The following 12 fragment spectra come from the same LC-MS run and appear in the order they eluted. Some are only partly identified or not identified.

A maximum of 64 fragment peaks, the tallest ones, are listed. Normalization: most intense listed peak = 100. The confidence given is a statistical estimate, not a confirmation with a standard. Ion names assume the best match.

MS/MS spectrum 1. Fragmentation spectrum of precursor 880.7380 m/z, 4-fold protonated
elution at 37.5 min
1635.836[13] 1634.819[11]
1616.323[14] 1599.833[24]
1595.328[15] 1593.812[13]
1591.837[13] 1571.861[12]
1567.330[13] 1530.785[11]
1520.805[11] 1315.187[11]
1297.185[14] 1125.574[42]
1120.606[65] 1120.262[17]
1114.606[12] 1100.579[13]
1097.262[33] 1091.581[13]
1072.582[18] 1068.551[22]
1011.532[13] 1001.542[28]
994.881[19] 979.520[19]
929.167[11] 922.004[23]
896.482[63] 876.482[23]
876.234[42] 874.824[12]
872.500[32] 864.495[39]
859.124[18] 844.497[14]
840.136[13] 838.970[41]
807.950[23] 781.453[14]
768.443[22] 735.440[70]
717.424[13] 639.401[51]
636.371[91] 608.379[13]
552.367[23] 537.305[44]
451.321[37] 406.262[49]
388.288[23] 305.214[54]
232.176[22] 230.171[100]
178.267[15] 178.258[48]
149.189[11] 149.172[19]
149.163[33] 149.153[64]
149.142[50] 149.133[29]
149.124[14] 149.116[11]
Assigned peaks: 451.321 is y1+ +K[TMTpro], 552.367 is y2+ +T, 639.401 is y3+ +S, 768.443 is y4+ +E, 1011.532 is y6+ +NE, 1068.551 is y7+ +G, 1125.574 is y8+ +G, 807.950 is y10++ +GK[TMTpro], 864.495 is y11++ +L, 922.004 is y12++ +D, 979.520 is y13++ +D, 840.136 is y15+++ +K[TMTpro]Q, 994.881 is y19+++, 406.262 is b1+ +[TMTpro]-T, 537.305 is b2+ +M, 636.371 is b3+ +V, 735.440 is b4+ +V, 872.500 is b5+ +H, 1001.542 is b6+ +E, 717.424 is b7++ +K[TMTpro], 781.453 is b8++ +Q, 838.970 is b9++ +D, 896.482 is b10++ +D, 874.824 is b16+++, 608.379 is a3+, 876.234 is parent-NH3++++, 305.214 is cleaved tag, 876.482 is parent-NH3++++ 13C
Best match: [TMTpro]-TMVVHEK[TMTpro]QDDLGK[TMTpro]GGNEESTK[TMTpro] via the M+1 peak, probability 99%
Calculated mass: 3517.9193 Da | Explained intensity: 53% | Backbone bonds with an ion: 19 of 20 | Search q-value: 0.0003

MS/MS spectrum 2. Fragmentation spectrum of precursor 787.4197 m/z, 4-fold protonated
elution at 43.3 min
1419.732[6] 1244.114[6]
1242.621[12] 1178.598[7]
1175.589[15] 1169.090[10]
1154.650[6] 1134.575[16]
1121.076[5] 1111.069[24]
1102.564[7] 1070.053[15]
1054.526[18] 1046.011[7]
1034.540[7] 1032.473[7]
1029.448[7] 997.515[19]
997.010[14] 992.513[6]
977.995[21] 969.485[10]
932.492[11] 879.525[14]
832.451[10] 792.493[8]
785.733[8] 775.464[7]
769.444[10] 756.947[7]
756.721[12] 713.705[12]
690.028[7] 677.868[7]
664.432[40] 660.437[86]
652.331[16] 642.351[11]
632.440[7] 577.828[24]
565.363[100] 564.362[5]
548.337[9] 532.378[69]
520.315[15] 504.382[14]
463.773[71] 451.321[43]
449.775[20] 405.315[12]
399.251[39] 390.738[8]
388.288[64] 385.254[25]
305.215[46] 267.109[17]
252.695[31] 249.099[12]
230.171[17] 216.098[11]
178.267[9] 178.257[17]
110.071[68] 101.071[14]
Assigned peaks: 451.321 is y1+ +K[TMTpro], 565.363 is y2+ +N, 664.432 is y3+ +V, 792.493 is y4+ +Q, 879.525 is y5+ +S, 832.451 is y12++, 932.492 is y14++ +AE, 997.010 is y15++ +E, 1054.526 is y16++ +D, 1111.069 is y17++ +L, 1175.589 is y18++ +E, 1244.114 is y19++ +H, 532.378 is b2+ +K[TMTpro]V, 660.437 is b3+ +Q, 399.251 is b4++ +H, 463.773 is b5++ +E, 520.315 is b6++ +L, 1154.650 is b7+ +D, 577.828 is b7++, 642.351 is b8++ +E, 677.868 is b9++ +A, 977.995 is b14++, 652.331 is b14+++, 1034.540 is b15++ +I, 690.028 is b15+++, 1070.053 is b16++ +A, 713.705 is b16+++, 1134.575 is b17++ +E, 756.721 is b17+++, 785.733 is b18+++ +S, 548.337 is y2-NH3+, 775.464 is y4-NH3+, 1046.011 is y16-NH3++, 1102.564 is y17-NH3++, 390.738 is b4-NH3++, 969.485 is b14-NH3++, 1169.090 is b18-H2O++, 405.315 is a1+, 504.382 is a2+, 632.440 is a3+, 216.098 is int SQ, 249.099 is int HE-H2O, 267.109 is int HE, 101.071 is imm Q, 110.071 is imm H, 305.215 is cleaved tag, 997.515 is y15++ 13C
Best match: K[TMTpro]VQHELDEAEERADIAESQVNK[TMTpro], probability 98%
Calculated mass: 3145.6501 Da | Error: -0.1 ppm | Explained intensity: 80% | Backbone bonds with an ion: 17 of 21 | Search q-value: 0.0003

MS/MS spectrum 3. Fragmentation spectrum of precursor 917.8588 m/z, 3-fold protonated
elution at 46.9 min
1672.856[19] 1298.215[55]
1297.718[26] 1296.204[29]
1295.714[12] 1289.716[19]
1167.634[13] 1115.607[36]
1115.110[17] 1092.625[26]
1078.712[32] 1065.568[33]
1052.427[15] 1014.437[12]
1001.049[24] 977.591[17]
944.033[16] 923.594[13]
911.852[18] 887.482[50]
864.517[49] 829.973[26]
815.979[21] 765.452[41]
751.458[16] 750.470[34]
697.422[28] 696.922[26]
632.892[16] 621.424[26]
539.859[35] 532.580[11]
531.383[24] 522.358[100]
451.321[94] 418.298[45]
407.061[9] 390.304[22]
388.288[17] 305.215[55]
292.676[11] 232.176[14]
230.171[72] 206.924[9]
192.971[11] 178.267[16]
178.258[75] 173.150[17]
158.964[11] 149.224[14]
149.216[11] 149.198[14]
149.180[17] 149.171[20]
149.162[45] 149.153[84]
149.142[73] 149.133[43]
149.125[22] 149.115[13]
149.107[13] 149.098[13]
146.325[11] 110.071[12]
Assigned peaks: 451.321 is y1+ +K[TMTpro], 522.358 is y2+ +A, 621.424 is y3+ +V, 750.470 is y4+ +E, 864.517 is y5+ +N, 977.591 is y6+ +L, 1092.625 is y7+ +D, 1672.856 is y12+, 418.298 is b1+ +[TMTpro]-I, 531.383 is b2+ +I, 1078.712 is b4+ +K[TMTpro]D, 539.859 is b4++, 632.892 is b6++ +GE, 696.922 is b7++ +Q, 765.452 is b8++ +H, 829.973 is b9++ +E, 887.482 is b10++ +D, 944.033 is b11++ +L, 1001.049 is b12++ +N, 1065.568 is b13++ +E, 1115.110 is b14++ +V, 390.304 is a1+, 911.852 is parent-NH3+++, 110.071 is imm H, 305.215 is cleaved tag, 697.422 is b7++ 13C, 1115.607 is b14++ 13C
Best match: [TMTpro]-IIK[TMTpro]DGEQHEDLNEVAK[TMTpro] via the M+1 peak, probability 99%
Calculated mass: 2749.5432 Da | Explained intensity: 51% | Backbone bonds with an ion: 13 of 15 | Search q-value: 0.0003

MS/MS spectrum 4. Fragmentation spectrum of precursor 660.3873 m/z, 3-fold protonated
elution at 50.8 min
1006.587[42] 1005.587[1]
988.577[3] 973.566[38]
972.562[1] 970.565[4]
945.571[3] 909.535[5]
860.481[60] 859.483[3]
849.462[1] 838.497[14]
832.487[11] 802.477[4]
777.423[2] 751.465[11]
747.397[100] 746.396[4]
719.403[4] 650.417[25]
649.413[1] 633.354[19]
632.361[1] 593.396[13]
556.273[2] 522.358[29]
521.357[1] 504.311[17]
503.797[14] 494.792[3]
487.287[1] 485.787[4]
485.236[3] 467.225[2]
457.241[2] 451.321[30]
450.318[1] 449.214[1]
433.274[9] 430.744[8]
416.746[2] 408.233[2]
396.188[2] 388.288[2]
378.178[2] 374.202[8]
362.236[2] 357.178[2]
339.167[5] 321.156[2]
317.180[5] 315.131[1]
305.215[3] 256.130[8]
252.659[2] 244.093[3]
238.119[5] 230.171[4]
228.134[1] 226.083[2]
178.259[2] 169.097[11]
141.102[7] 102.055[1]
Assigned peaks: 451.321 is y1+ +K[TMTpro], 522.358 is y2+ +A, 593.396 is y3+ +A, 650.417 is y4+ +G, 751.465 is y5+ +T, 838.497 is y6+ +S, 909.535 is y7+ +A, 1006.587 is y8+ +P, 503.797 is y8++, 362.236 is b1+ +[TMTpro]-G, 433.274 is b2+ +A, 504.311 is b3+ +A, 633.354 is b4+ +Q[Deamidated], 747.397 is b5+ +N, 860.481 is b6+ +I, 973.566 is b7+ +I, 988.577 is y8-H2O+, 494.792 is y8-H2O++, 719.403 is a5+, 832.487 is a6+, 945.571 is a7+, 141.102 is int PA-CO, 169.097 is int PA, 228.134 is int NI, 238.119 is int PAS-H2O, 244.093 is int Q[Deamidated]N, 256.130 is int PAS, 315.131 is int AQ[Deamidated]N, 357.178 is int Q[Deamidated]NI, 485.236 is int PASTGA, 305.215 is cleaved tag
Best match: [TMTpro]-GAAQ[Deamidated]NIIPASTGAAK[TMTpro], probability 95%
Calculated mass: 1978.1344 Da | Error: +2.8 ppm | Explained intensity: 85% | Backbone bonds with an ion: 14 of 14 | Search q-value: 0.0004

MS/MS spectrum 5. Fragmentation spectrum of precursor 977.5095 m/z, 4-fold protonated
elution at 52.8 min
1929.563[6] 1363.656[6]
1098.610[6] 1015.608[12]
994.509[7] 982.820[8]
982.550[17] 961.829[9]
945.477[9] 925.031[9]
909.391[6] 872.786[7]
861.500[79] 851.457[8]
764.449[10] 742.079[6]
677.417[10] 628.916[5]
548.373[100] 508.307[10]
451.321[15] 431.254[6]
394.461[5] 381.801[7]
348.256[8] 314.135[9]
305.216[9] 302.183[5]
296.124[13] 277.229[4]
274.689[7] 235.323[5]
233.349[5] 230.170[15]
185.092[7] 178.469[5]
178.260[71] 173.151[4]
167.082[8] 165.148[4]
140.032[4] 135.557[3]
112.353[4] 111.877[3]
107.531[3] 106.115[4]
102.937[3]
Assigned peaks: 451.321 is y1+ +K[TMTpro], 548.373 is y2+ +P, 274.689 is y2++, 677.417 is y3+ +E, 764.449 is y4+ +S, 861.500 is y5+ +P, 431.254 is y5++, 1015.608 is b3+ +[TMTpro]-YK[TMTpro]D, 508.307 is b3++, 925.031 is b8++, 982.550 is b9++ +D, 742.079 is b11+++ +M[Oxidation]I, 982.820 is b17+++, 167.082 is int PS-H2O, 185.092 is int PS, 296.124 is int PSE-H2O, 314.135 is int PSE, 305.216 is cleaved tag
Best match: [TMTpro]-YK[TMTpro]DSAQK[TMTpro]DDM[Oxidation]IFEDC[Carbamidomethyl]GNVPSEPK[TMTpro] via the M+1 peak, probability 85%; alternatively other, probability 15%
Calculated mass: 3904.9969 Da | Explained intensity: 59% | Backbone bonds with an ion: 10 of 22 | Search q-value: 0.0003

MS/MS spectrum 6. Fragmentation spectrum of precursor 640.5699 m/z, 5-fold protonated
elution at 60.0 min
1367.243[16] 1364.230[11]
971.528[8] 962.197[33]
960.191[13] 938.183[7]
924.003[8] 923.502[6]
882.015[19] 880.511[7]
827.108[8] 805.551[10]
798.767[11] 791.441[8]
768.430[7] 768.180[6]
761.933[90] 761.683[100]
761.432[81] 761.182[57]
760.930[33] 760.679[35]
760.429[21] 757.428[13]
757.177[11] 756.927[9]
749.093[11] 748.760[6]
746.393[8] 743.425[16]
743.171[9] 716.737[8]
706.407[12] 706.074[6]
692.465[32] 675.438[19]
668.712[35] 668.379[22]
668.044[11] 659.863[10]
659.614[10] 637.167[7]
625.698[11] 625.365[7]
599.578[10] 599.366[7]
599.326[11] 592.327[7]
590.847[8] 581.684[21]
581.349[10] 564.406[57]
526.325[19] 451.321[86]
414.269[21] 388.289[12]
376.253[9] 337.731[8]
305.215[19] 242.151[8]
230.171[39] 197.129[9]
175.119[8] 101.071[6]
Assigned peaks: 451.321 is y1+ +K[TMTpro], 564.406 is y2+ +L, 692.465 is y3+ +Q, 805.551 is y4+ +I, 599.366 is y7++ +IQE[Cation:Na], 716.737 is y12+++, 376.253 is b1+ +[TMTpro]-A, 526.325 is b4++ +QK[TMTpro]D, 590.847 is b5++ +E, 581.349 is b7+++ +EK[TMTpro], 668.044 is b9+++ +ME, 798.767 is b12+++ +IQE[Cation:Na], 675.438 is y3-NH3+, 637.167 is parent-NH3^5, 101.071 is imm Q, 305.215 is cleaved tag, 668.379 is b9+++ 13C, 668.712 is b9+++ 13C2
Best match: [TMTpro]-AQK[TMTpro]DEEK[TMTpro]MEIQEIQLK[TMTpro], carrying a sodium ion in place of a proton (+21.982 Da) at an undetermined site, probability 90%

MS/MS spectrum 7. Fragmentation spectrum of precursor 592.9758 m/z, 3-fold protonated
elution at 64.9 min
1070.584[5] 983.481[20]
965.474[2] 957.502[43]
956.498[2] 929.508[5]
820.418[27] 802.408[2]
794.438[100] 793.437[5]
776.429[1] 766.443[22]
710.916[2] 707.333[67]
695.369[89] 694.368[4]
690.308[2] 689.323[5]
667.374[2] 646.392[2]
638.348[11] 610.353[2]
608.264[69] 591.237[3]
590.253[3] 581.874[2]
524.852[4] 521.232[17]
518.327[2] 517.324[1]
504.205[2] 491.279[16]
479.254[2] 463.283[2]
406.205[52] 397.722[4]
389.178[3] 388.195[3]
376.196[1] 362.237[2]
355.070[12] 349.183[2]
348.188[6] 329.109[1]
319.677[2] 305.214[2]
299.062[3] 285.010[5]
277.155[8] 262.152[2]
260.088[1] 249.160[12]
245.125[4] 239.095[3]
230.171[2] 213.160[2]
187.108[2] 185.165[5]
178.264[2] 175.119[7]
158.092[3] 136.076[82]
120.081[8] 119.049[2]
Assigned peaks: 175.119 is y1+ +R, 262.152 is y2+ +S, 349.183 is y3+ +S, 406.205 is y4+ +G, 521.232 is y5+ +D, 608.264 is y6+ +S, 707.333 is y7+ +V, 820.418 is y8+ +L, 983.481 is y9+ +Y, 362.237 is b1+ +[TMTpro]-G, 491.279 is b2+ +E, 638.348 is b3+ +F, 695.369 is b4+ +G, 794.438 is b5+ +V, 957.502 is b6+ +Y, 1070.584 is b7+ +L, 158.092 is y1-NH3+, 245.125 is y2-NH3+, 388.195 is y4-H2O+, 389.178 is y4-NH3+, 504.205 is y5-NH3+, 590.253 is y6-H2O+, 591.237 is y6-NH3+, 689.323 is y7-H2O+, 690.308 is y7-NH3+, 802.408 is y8-H2O+, 965.474 is y9-H2O+, 776.429 is b5-H2O+, 463.283 is a2+, 610.353 is a3+, 667.374 is a4+, 766.443 is a5+, 929.508 is a6+, 185.165 is int LV-CO, 187.108 is int VS, 213.160 is int LV, 249.160 is int YL-CO, 260.088 is int SDG, 277.155 is int YL, 120.081 is imm F, 136.076 is imm Y, 305.214 is cleaved tag
Best match: [TMTpro]-GEFGVYLVSDGSSR, probability 99%
Calculated mass: 1775.9015 Da | Error: +2.3 ppm | Explained intensity: 91% | Backbone bonds with an ion: 13 of 13 | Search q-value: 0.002

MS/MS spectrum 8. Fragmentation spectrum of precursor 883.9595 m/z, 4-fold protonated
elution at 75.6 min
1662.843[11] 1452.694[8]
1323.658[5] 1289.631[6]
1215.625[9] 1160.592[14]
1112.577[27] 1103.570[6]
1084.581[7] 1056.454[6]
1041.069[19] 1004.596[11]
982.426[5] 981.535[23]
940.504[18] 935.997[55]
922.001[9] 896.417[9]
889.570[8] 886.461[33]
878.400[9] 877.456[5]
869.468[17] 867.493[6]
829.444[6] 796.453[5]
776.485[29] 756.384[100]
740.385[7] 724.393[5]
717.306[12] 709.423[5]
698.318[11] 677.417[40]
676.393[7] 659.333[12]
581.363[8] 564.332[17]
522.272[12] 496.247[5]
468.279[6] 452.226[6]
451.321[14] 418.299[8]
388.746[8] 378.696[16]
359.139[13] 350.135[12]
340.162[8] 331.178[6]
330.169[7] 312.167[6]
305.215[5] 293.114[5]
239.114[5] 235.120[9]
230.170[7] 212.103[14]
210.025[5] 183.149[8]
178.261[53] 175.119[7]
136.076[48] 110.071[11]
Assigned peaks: 175.119 is y1+ +R, 522.272 is y4+ +AIM[Dioxidation], 659.333 is y5+ +H, 330.169 is y5++, 756.384 is y6+ +P, 378.696 is y6++, 869.468 is y7+ +L, 940.504 is y8+ +A, 1103.570 is y9+ +Y, 1160.592 is y10+ +G, 1289.631 is y11+ +E, 1452.694 is y12+ +Y, 1662.843 is y14+ +PI, 564.332 is b3+ +[TMTpro]-TTG, 677.417 is b4+ +I, 776.485 is b5+ +V, 889.570 is b6+ +L, 1004.596 is b7+ +D, 829.444 is b14++, 886.461 is b15++ +N, 935.997 is b16++ +V, 1041.069 is b18++ +PI, 1215.625 is b21++ +YEG, 877.456 is b15-H2O++, 235.120 is int PH, 239.114 is int TH, 293.114 is int YE, 350.135 is int YEG, 452.226 is int VTHN, 110.071 is imm H, 136.076 is imm Y, 305.215 is cleaved tag
Best match: [TMTpro]-TTGIVLDSGDGVTHNVPIYEGYALPHAIM[Dioxidation]R, probability 90%
Calculated mass: 3531.7993 Da | Error: +2.7 ppm | Explained intensity: 63% | Backbone bonds with an ion: 18 of 29 | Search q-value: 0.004

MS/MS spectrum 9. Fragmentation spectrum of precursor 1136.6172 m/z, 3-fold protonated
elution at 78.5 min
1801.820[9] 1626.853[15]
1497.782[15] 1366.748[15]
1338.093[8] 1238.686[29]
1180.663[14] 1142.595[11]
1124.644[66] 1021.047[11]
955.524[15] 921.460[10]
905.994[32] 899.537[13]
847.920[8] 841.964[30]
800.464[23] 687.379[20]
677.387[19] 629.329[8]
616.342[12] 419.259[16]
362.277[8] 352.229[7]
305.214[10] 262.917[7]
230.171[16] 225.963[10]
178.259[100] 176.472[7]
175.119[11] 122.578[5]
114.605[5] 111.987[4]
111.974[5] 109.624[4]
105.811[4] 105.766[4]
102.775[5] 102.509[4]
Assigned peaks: 175.119 is y1+ +R, 616.342 is y5+, 687.379 is y6+ +A, 800.464 is y7+ +L, 899.537 is y8+ +V, 1124.644 is y10+ +PQ, 1238.686 is y11+ +N, 1366.748 is y12+ +Q, 1497.782 is y13+ +M, 419.259 is b1+ +[TMTpro]-N, 921.460 is b6+, 677.387 is b7++ +K[TMTpro], 841.964 is b10++ +LTD, 905.994 is b11++ +Q, 955.524 is b12++ +V, 1021.047 is b13++ +M, 305.214 is cleaved tag
Best match: [TMTpro]-NASNTEK[TMTpro]LTDQVMQNPQVLAALQER via the M+1 peak, probability 99%
Calculated mass: 3405.8171 Da | Explained intensity: 56% | Backbone bonds with an ion: 14 of 24 | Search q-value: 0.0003

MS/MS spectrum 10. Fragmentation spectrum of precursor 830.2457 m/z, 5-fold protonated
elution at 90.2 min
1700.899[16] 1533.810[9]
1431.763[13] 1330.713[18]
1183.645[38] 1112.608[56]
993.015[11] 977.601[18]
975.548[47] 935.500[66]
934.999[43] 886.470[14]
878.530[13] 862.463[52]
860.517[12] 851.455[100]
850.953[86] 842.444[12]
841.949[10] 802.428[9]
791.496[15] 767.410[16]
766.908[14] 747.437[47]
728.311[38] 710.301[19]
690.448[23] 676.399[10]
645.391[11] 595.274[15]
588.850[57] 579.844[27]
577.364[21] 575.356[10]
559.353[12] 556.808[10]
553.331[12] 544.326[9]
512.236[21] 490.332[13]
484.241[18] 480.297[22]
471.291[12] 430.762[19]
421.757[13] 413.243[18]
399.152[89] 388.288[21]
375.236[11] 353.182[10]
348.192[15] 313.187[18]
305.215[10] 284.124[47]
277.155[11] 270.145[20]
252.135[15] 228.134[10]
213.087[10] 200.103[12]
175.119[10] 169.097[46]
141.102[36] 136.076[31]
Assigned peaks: 175.119 is y1+ +R, 375.236 is y3+ +LS, 575.356 is y5+ +TV, 676.399 is y6+ +T, 747.437 is y7+ +A, 862.463 is y8+ +D, 975.548 is y9+ +L, 1112.608 is y10+ +H, 556.808 is y10++, 1183.645 is y11+ +A, 1330.713 is y12+ +F, 1431.763 is y13+ +T, 766.908 is y14++ +T, 802.428 is y15++ +A, 1700.899 is y16+ +P, 850.953 is y16++, 886.470 is y17++ +A, 934.999 is y18++ +P, 490.332 is b2+ +K[TMTpro]G, 577.364 is b3+ +S, 690.448 is b4+ +I, 791.496 is b5+ +T, 878.530 is b6+ +S, 977.601 is b7+ +V, 553.331 is b8++ +Q, 588.850 is b9++ +A, 645.391 is b10++ +I, 841.949 is y16-H2O++, 842.444 is y16-NH3++, 559.353 is b3-H2O+, 430.762 is b6-H2O++, 480.297 is b7-H2O++, 544.326 is b8-H2O++, 579.844 is b9-H2O++, 141.102 is int PA-CO, 169.097 is int PA, 200.103 is int QA, 213.087 is int DP, 228.134 is int VQ, 252.135 is int PAT-H2O, 270.145 is int PAT, 277.155 is int IY, 284.124 is int PAD, 313.187 is int QAI, 348.192 is int AIY, 399.152 is int PADD, 512.236 is int PADDL, 136.076 is imm Y, 305.215 is cleaved tag, 767.410 is y14++ 13C, 851.455 is y16++ 13C, 935.500 is y18++ 13C
Best match: K[TMTpro]GSITSVQAIYVPADDLTDPAPATTFAHLDATTVLSR, probability 95%
Calculated mass: 4146.1809 Da | Error: +2.7 ppm | Explained intensity: 88% | Backbone bonds with an ion: 25 of 36 | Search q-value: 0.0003

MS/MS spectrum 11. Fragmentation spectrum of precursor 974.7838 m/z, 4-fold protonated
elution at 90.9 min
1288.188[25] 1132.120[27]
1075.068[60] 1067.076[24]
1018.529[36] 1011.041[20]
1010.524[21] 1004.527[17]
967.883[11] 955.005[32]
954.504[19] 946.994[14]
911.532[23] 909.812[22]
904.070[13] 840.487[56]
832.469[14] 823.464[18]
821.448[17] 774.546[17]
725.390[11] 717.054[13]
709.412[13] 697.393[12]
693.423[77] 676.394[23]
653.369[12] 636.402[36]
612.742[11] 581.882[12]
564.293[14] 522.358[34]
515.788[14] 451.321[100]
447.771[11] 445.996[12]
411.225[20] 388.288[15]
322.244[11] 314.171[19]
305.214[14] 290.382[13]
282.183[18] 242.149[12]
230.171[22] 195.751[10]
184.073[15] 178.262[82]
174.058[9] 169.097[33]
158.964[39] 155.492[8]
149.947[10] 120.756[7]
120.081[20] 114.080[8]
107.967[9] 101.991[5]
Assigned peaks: nothing assigned
Best match: none found

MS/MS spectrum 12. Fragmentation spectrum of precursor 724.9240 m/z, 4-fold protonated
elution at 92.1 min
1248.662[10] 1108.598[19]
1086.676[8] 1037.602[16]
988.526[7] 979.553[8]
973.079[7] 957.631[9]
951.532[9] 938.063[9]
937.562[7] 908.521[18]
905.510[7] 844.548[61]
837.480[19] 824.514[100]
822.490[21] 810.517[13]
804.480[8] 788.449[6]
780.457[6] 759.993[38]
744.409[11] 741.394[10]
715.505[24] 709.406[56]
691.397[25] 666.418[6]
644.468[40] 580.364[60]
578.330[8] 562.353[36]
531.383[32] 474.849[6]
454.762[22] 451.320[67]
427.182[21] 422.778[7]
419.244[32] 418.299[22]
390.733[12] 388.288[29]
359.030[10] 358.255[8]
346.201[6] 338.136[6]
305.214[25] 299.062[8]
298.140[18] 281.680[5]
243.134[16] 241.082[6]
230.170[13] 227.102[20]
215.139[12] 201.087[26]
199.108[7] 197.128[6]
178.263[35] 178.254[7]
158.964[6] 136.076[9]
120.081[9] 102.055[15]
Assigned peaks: 451.320 is y1+ +K[TMTpro], 580.364 is y2+ +E, 709.406 is y3+ +E, 822.490 is y4+ +I, 951.532 is y5+ +E, 1248.662 is y8+ +PEA, 905.510 is y10++ +K[TMTpro]E, 418.299 is b1+ +[TMTpro]-L, 531.383 is b2+ +L, 644.468 is b3+ +L, 715.505 is b4+ +A, 844.548 is b5+ +E, 957.631 is b6+ +L, 1086.676 is b7+ +E, 759.993 is b8++ +K[TMTpro], 824.514 is b9++ +E, 937.562 is b11++ +PE, 973.079 is b12++ +A, 1037.602 is b13++ +E, 562.353 is y2-H2O+, 281.680 is y2-H2O++, 691.397 is y3-H2O+, 346.201 is y3-H2O++, 804.480 is y4-H2O+, 199.108 is int EP-CO, 201.087 is int AE, 215.139 is int EL-CO, 227.102 is int EP, 243.134 is int EL, 298.140 is int PEA, 427.182 is int EPEA, 788.449 is int EK[TMTpro]EP, 102.055 is imm E, 305.214 is cleaved tag, 938.063 is b11++ 13C
Best match: [TMTpro]-LLLAELEK[TMTpro]EPEAEIEEK[TMTpro] via the M+1 peak, probability 99%
Calculated mass: 2894.6674 Da | Explained intensity: 70% | Backbone bonds with an ion: 15 of 16 | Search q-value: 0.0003

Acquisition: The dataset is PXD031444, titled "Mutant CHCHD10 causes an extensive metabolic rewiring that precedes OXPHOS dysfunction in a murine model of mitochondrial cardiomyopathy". Organism of origin: Mus musculus. Recorded for this sample: material: heart. Enzymatic digestion was performed using trypsin. Spectra were recorded on Orbitrap Fusion Lumos using HCD fragmentation.